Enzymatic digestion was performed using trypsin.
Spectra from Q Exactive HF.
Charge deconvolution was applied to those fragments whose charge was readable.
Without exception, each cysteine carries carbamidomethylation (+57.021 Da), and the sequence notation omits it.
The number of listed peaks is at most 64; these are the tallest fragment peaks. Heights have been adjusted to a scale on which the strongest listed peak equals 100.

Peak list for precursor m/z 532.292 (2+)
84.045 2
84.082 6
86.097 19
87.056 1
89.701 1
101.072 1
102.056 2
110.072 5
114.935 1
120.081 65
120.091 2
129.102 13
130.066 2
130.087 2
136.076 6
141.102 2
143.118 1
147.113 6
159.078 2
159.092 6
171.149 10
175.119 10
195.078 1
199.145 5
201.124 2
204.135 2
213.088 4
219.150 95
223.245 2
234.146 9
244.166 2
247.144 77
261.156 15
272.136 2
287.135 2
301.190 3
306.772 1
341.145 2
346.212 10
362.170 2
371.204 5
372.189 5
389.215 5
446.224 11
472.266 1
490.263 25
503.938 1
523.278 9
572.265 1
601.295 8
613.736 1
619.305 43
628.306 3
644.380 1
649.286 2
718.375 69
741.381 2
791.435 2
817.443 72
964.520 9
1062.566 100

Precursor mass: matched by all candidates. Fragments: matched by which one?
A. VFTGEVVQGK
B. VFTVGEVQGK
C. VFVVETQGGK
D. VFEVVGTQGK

Option C. Matched b and y ions per candidate: 5 for A, 5 for B, 11 for C and 6 for D.

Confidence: 0.99
Fragment annotation:
a2: 219.150
b2: 247.144
y8: 817.443
y7: 718.375
imm F: 120.081
y6: 619.305
y5: 490.263
y3: 261.156
y1-H2O: 129.102
b3: 346.212
internal VV-CO: 171.149
y9: 964.520
y6-H2O: 601.295
imm K-NH3: 84.082
y1: 147.113
y4: 389.215
internal VV: 199.145
y4-NH3: 372.189
y4-H2O: 371.204
y2: 204.135
imm E-H2O: 84.045
y1-NH3: 130.087
imm E: 102.056
internal TQG: 287.135
imm Q: 101.072